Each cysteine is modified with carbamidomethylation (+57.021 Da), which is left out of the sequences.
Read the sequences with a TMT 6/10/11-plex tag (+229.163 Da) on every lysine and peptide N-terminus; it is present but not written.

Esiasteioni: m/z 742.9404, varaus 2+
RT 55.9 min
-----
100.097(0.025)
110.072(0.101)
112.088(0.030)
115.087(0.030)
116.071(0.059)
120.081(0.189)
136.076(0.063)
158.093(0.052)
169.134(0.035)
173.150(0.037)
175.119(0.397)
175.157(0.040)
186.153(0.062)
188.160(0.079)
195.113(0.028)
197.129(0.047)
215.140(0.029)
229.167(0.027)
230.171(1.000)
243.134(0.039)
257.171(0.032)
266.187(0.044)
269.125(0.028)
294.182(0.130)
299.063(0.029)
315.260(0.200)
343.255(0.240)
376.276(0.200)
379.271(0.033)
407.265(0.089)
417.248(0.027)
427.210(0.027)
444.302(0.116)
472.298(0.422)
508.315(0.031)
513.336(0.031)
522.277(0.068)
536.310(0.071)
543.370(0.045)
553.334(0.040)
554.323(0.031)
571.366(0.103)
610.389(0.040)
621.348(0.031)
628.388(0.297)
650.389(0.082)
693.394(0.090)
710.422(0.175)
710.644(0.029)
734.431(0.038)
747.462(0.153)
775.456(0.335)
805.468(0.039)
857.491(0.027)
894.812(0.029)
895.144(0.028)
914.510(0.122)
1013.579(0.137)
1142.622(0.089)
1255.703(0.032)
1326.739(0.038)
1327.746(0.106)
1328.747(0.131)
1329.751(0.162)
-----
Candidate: LEVGFPPVLER
Probability: 99%
Other candidates: none close
PTMs: only the fixed ones
Chemical formula: C67[13C]4H114N15[15N]O18
Observed mass: 1483.866 Da
Fragment matches: 175.119 (y1), 417.248 (y3), 710.422 (y6), 857.491 (y7), 914.510 (y8), 1013.579 (y9), 1142.622 (y10), 343.255 (b1), 472.298 (b2), 571.366 (b3), 628.388 (b4), 775.456 (b5), 158.093 (y1-NH3), 693.394 (y6-NH3), 315.260 (a1), 444.302 (a2), 543.370 (a3), 747.462 (a5), 734.431 (parent-NH3(2+)), 169.134 (int(PV-CO)), 195.113 (int(PP)), 197.129 (int(PV)), 215.140 (int(LE-CO)), 243.134 (int(LE)), 294.182 (int(PPV)), 407.265 (int(PPVL)), 536.310 (int(PPVLE)), 112.088 (R-NH3 immonium), 120.081 (F immonium), 230.171 (whole tag)

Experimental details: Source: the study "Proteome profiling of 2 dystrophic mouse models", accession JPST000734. Sample organism: Mus musculus. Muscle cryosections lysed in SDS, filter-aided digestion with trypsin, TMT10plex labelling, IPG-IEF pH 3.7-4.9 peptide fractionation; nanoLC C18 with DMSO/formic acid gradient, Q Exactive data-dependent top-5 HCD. Conditions of this sample: strain: C57BL/6 background; material: tibialis anterior muscle; health: mixed: healthy and Duchenne muscular dystrophy models; multiplexed genotypes: wild type, mdx, mdx52 (3 mice each); fraction: IEF fraction 49. The protease used was trypsin. For these measurements the instrument was Q Exactive and fragmentation was done by HCD.